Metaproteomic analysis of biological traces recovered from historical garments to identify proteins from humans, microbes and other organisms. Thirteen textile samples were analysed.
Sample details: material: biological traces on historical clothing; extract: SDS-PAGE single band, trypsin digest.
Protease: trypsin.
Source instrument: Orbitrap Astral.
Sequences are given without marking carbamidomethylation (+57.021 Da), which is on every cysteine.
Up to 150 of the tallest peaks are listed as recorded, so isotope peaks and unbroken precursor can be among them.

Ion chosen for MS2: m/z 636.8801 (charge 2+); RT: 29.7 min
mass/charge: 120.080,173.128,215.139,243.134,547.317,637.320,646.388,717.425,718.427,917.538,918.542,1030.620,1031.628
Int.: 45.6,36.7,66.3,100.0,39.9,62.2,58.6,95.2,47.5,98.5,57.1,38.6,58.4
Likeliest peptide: ELISLAVAVTTR
Reliability: 90%
Next best: -
Formula: C56H101N15O18; Calculated monoisotopic mass: 1271.7449 Da; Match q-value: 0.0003; Observed mass: 1271.746 Da; Stretches of unproven order: E1-L2, S4-L5, A8-R12
Matched peaks:
215.139 a2+
243.134 b2+
547.317 y5+
646.388 y6+
717.425 y7+
718.427 y7+ isotope
917.538 y9+
918.542 y9+ isotope
1030.620 y10+